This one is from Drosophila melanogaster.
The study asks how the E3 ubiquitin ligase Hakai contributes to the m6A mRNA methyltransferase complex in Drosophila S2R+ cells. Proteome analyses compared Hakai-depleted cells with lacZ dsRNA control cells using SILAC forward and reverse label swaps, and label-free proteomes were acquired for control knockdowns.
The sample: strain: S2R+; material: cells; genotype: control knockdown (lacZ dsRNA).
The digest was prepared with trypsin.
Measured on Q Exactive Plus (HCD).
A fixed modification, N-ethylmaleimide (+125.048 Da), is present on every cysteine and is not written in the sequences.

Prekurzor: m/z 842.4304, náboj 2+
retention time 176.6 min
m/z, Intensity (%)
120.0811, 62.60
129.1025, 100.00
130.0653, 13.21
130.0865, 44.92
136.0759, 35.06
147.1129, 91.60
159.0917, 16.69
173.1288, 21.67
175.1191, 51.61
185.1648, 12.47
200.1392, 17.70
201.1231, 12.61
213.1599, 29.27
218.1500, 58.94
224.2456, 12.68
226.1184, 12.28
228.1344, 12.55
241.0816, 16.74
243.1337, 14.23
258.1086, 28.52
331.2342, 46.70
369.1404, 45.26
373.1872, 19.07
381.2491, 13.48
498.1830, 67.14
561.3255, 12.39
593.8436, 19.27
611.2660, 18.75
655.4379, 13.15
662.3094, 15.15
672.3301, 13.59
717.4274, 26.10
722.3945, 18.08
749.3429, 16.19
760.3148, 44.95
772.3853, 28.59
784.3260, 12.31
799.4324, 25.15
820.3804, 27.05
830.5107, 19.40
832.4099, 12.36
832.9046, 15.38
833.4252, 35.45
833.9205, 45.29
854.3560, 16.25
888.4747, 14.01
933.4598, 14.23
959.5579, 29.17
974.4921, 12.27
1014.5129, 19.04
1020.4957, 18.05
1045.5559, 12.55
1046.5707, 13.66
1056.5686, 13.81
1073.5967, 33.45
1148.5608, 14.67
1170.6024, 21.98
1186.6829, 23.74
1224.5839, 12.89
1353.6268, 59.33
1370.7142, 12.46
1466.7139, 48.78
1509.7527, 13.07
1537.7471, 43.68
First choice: (pyro)-QEQELNELRTELAK
Assignment confidence: 99%
Modifications: cyclisation to pyroglutamate on the N-terminus | Error: -0.8 ppm | Share of listed intensity explained: 61% | Residues whose order the peaks leave open: Q1-E2
Interpreted peaks: 129.1025: y1-H2O | 147.1129: y1 | 498.1830: b4 | 1353.6268: b11 | 218.1500: y2 | 1466.7139: b12 | 331.2342: y3 | 833.9205: precursor-NH3++ | 369.1404: b3 | 130.0865: y1-NH3 | 1537.7471: b13 | 833.4252: precursor-H2O++ | 1073.5967: y9 | 959.5579: y8 | 258.1086: internal EQ | 717.4274: y6 | 1186.6829: y10 | 830.5107: y7 | 593.8436: y10++ | 611.2660: b5 | 722.3945: y12++ | 200.1392: y2-H2O | 241.0816: b2 | 854.3560: b7 | 243.1337: internal EL | 1056.5686: y9-NH3 | 1509.7527: a13 | 1224.5839: b10 | 201.1231: y2-NH3 | 228.1344: internal LN | 561.3255: y5